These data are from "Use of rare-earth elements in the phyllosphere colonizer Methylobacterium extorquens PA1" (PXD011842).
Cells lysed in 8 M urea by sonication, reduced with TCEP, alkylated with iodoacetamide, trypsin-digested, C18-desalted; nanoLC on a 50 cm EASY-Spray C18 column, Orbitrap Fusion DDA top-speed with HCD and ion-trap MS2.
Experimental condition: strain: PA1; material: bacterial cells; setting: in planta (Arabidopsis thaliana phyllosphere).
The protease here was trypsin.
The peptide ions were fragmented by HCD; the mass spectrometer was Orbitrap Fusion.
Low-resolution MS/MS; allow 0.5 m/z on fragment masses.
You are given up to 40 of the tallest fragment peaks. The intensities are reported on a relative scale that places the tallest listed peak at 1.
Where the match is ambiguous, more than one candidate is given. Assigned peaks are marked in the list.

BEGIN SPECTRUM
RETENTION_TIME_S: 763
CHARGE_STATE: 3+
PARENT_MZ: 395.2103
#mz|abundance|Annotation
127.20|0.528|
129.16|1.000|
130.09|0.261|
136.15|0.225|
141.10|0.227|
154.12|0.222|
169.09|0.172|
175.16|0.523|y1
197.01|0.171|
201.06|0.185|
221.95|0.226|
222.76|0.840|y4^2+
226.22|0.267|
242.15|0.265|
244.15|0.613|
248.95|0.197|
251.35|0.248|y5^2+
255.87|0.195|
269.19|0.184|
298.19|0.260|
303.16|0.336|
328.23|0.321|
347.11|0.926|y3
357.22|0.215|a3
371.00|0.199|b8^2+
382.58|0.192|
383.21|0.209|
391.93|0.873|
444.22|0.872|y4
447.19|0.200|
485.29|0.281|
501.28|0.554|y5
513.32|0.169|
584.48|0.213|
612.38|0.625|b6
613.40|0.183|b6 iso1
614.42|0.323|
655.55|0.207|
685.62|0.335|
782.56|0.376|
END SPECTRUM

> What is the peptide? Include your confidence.
VREIGGAGPGDR
Match probability: 0.99

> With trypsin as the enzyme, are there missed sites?
Yes; the enzyme missed 1, after R2.

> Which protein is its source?
Dihydroxyacetone kinase subunit DhaK (KEC54_05905, A0AAX3WKP7), residues 460 to 471 (shared; other genes: 1).

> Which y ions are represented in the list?
y1, y3, y4 and y5.

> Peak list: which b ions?
b6 and b8.